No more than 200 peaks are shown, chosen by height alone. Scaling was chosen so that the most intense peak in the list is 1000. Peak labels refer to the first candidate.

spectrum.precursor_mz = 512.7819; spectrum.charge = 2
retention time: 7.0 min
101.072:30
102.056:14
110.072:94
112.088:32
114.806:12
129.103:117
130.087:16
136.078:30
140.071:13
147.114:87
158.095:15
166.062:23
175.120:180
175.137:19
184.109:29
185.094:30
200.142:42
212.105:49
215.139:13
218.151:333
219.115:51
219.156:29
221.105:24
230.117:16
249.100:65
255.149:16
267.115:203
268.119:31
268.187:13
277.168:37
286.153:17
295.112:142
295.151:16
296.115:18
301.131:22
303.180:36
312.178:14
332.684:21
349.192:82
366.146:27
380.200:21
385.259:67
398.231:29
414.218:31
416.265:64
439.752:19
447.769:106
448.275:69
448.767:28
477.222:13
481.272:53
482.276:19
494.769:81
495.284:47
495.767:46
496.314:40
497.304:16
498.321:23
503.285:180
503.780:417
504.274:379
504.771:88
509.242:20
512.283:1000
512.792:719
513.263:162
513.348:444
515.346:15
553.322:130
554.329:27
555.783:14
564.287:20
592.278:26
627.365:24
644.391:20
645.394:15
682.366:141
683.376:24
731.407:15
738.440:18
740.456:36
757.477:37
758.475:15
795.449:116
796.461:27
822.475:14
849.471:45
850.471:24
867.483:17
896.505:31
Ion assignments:
175.120  y1 +R
303.180  y2 +Q
416.265  y3 +L
553.322  y4 +H
277.168  y4++
682.366  y5 +E
795.449  y6 +I
398.231  y6++
896.505  y7 +T
230.117  b2 +QT
158.095  y1-NH3
286.153  y2-NH3
332.684  y5-H2O++
439.752  y7-H2O++
212.105  b2-H2O
592.278  b5-NH3
101.072  a1
503.780  prec-H2O++
504.274  prec-NH3++
215.139  internal TI
102.056  Imm-E
110.072  Imm-H
112.088  Imm-R-NH3
554.329  y4 iso1
Assignment: QTIEHLQR
Probability correct: 99%
Mods: none; Molecular formula: C43H73N15O14; Precursor error: +3.0 ppm; Bond coverage: 7 of 7; Source protein: Helix_turn_helix multiple antibiotic resistance protein (DEACI_2017, A0A8S0WZX8); Taxon: Acididesulfobacillus acetoxydans; Observed mass: 1023.549 Da; Order not shown by the fragments: none
Further peaks fit a co-eluting peptide: EHLEIARR, 2+, precursor 512.29. Ions: b4 509.242, y4 515.346, y5 644.391, y6 757.477

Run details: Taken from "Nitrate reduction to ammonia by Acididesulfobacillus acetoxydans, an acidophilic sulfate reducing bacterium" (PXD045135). Sample organism: Acididesulfobacillus acetoxydans. The enzyme used for digestion was trypsin. Instrument and fragmentation method: Orbitrap Exploris 480, HCD.